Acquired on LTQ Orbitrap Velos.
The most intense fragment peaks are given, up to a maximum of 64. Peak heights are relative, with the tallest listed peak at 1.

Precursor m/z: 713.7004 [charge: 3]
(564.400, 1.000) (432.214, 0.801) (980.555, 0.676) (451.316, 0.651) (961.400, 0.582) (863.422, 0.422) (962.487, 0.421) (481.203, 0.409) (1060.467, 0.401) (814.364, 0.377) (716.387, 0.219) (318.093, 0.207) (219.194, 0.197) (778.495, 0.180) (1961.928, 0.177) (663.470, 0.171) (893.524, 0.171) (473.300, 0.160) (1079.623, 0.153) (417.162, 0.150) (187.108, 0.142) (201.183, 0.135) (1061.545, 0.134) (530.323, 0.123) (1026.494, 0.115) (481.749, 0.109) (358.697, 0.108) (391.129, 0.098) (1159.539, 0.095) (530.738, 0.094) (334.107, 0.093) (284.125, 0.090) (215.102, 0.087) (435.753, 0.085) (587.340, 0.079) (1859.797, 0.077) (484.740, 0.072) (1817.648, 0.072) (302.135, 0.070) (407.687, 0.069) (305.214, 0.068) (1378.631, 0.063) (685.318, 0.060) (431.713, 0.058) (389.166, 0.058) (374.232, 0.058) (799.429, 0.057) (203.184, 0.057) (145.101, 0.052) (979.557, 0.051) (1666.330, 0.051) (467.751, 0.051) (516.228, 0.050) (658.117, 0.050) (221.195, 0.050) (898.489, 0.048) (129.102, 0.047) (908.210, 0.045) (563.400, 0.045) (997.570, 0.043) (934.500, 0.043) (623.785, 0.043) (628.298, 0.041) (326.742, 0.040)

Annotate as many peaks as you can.
451.316 is y1, 564.400 is y2, 663.470 is y3, 778.495 is y4, 893.524 is y5, 980.555 is y6, 1079.623 is y7, 628.298 is b3, 685.318 is b4, 814.364 is b5, 961.400 is b6, 1060.467 is b7, 1159.539 is b8, 473.300 is b2-H3PO4, 530.323 is b3-H3PO4, 587.340 is b4-H3PO4, 716.387 is b5-H3PO4, 863.422 is b6-H3PO4, 962.487 is b7-H3PO4, 1378.631 is b11-H3PO4, 187.108 is int VS, 215.102 is int DV, 284.125 is int VSD-H2O, 302.135 is int VSD, 318.093 is int SDD, 334.107 is int GEM(+15.99), 391.129 is int GGEM(+15.99), 417.162 is int VSDD, 305.214 is whole tag

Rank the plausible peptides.
(+304.21)-S(+79.97)VGGEM(+15.99)VVSDDVLK(+304.21)
Confidence in the match: secure